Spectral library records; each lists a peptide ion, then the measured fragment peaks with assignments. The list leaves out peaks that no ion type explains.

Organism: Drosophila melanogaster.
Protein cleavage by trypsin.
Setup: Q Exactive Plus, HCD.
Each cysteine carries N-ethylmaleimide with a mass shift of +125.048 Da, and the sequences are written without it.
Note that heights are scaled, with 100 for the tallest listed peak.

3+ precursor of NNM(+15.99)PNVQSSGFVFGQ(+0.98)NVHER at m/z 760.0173
175.119/11[y1]  212.067/9[b2-NH3]  212.103/15[internal PN]  229.093/43[b2]  304.162/11[y2]  312.131/12[b3-CH4SO]
359.102/11[b3-NH3]  376.129/34[b3]  439.230/6[internal PNVQ]  441.221/17[y3]  494.237/14[y8(2+)]  636.329/16[y5-H2O]
654.333/9[y5]  683.987/7[y18(3+)]  689.333/9[y12(2+)]  732.849/9[y13(2+)]  733.349/9[y13(2+)+i]  738.686/7[precursor-CH4SO(3+)]
783.377/6[y6]  788.365/7[y14-NH3(2+)]  796.880/13[y14(2+)]  840.397/34[y7]  846.419/10[y15(2+)]  903.425/8[y16(2+)]
943.449/11[y17-NH3(2+)]  951.959/100[y17(2+)]  987.466/48[y8]  1025.476/8[y18(2+)]  1086.535/17[y9]  1290.632/7[y11]
1464.694/10[y13]
Match confidence: 0.95

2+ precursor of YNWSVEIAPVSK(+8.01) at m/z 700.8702
102.056/9[imm E]  136.076/97[imm Y]  137.117/94[y1-H2O]  155.127/11[y1]  159.092/58[imm W]  242.159/21[y2]
250.119/13[a2]  261.087/23[b2-NH3]  274.119/8[internal WS]  278.114/98[b2]  301.130/10[internal NW]  438.281/100[y4]
464.193/17[b3]  509.318/48[y5]  533.215/8[b4-H2O]  622.402/26[y6]  751.445/70[y7]  850.514/51[y8]
937.546/77[y9]  1123.626/86[y10]
Match confidence: 0.99